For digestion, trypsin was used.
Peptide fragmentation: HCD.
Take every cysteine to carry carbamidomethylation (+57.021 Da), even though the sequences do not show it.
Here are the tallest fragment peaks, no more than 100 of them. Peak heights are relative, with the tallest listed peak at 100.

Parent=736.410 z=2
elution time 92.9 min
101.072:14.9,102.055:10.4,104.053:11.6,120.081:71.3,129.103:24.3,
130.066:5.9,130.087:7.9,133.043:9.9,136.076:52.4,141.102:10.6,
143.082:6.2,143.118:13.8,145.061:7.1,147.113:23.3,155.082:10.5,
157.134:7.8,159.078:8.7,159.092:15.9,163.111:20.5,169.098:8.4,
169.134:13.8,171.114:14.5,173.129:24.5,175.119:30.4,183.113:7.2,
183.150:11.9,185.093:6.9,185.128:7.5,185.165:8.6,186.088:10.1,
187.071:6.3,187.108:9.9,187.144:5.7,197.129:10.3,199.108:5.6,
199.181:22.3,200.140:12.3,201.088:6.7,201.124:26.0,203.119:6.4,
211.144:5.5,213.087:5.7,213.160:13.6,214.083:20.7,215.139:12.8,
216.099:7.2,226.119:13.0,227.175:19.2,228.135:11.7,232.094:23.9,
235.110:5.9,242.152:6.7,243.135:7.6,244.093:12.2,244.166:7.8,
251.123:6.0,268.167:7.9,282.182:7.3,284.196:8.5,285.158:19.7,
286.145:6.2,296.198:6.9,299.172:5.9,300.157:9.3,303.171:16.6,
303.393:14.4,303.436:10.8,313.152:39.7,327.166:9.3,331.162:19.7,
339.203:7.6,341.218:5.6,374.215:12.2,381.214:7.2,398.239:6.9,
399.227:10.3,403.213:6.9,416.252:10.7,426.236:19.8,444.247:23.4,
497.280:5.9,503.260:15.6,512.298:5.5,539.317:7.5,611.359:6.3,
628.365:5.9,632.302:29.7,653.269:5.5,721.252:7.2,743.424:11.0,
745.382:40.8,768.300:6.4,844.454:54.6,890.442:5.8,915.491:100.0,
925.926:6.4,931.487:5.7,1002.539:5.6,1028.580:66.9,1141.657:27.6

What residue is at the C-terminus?
Arginine (R)

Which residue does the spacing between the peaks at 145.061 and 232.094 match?
The step is 87.033; serine (S) has residue mass 87.032 and matches it.

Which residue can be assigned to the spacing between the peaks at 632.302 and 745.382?
The gap is 113.080, which matches leucine or isoleucine (L/I), residue mass 113.084.

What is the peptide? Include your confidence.
SGSVLLAVLEEAQR
ID confidence: 99%

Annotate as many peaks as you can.
175.119 y1, 374.215 y3, 503.260 y4, 632.302 y5, 745.382 y6, 844.454 y7, 915.491 y8, 1028.580 y9, 1141.657 y10, 145.061 b2, 232.094 b3, 331.162 b4, 444.247 b5, 628.365 b7, 214.083 b3-H2O, 313.152 b4-H2O, 426.236 b5-H2O, 539.317 b6-H2O, 416.252 a5, 284.196 internal LAV, 101.072 immonium Q, 102.055 immonium E

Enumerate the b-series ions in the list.
b2, b3, b4, b5 and b7.

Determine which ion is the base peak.
The peak at m/z 915.491 comes from y8, that is, the last 8 residues (AVLEEAQR), charge 1+.